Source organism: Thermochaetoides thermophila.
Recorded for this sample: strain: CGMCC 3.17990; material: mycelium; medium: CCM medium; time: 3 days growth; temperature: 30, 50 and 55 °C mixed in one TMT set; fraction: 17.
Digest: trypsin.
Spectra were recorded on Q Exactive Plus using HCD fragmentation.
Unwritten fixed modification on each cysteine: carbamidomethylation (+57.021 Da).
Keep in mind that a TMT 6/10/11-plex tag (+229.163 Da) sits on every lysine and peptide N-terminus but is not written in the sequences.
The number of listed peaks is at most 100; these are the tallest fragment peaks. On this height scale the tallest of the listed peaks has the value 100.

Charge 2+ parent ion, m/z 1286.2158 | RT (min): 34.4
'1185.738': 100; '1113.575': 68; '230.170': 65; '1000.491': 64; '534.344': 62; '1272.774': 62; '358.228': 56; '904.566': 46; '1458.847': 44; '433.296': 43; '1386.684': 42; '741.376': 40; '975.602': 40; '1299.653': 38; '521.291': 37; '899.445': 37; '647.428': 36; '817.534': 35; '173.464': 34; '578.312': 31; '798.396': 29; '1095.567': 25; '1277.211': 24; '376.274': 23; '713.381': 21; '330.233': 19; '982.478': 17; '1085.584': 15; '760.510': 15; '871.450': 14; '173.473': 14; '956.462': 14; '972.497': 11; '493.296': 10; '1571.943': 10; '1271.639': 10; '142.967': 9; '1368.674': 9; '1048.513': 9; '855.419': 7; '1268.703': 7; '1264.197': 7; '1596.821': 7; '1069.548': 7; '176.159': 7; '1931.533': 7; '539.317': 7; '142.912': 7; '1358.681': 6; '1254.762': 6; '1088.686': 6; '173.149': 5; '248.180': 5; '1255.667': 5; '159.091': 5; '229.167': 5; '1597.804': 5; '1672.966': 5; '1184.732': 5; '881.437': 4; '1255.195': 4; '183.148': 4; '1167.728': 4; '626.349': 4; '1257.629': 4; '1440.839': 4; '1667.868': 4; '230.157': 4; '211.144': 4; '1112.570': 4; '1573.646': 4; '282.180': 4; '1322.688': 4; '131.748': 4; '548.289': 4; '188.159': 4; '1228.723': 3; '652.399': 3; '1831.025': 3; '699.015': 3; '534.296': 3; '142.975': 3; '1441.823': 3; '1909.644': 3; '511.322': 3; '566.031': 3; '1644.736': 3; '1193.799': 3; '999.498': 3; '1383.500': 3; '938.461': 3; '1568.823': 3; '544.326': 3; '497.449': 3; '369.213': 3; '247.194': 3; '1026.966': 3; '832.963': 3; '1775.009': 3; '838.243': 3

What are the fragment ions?
ion	m/z
y1 +K	376.27
y2 +G	433.30
y3 +T	534.34
y4 +L	647.43
y5 +L	760.51
y6 +G	817.53
y7 +S	904.57
y8 +A	975.60
y9 +L	1088.69
y10 +P	1185.74
y11 +S	1272.77
y12 +W	1458.85
y13 +I	1571.94
y14 +T	1672.97
b1 +Q	358.23
b2 +Y	521.29
b3 +G	578.31
b4 +Y	741.38
b5 +G	798.40
b6 +T	899.45
b7 +T	1000.49
b8 +I	1113.58
b9 +W	1299.65
b10 +S	1386.68
b12 +PL	1596.82
b13 +A	1667.87
y10-H2O	1167.73
y11-H2O	1254.76
y12-H2O	1440.84
y12-NH3	1441.82
b6-H2O	881.44
b7-H2O	982.48
b8-H2O	1095.57
b10-H2O	1368.67
a1	330.23
a2	493.30
a4	713.38
a6	871.45
a7	972.50
a8	1085.58
a12	1568.82
parent-H2O²⁺	1277.21
internal PL-CO	183.15
internal PL	211.14
internal PLA	282.18
internal SPLA	369.21
internal PLASGL	539.32
W immonium	159.09
whole tag	230.17

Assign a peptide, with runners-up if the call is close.
#1 QYGYGTTIWSPLASGLLTGK (almost certain, 99%)

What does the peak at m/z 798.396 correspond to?
The peak at m/z 798.396 is b5: the first 5 residues (QYGYG), charge 1+.

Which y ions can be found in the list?
y1, y2, y3, y4, y5, y6, y7, y8, y9, y10, y11, y12, y13 and y14.

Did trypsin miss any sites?
Zero missed sites.

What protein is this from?
NADP-dependent oxidoreductase domain-containing protein (CTHT_0073980, G0SI00, Chaetomium thermophilum), residues 217 to 236.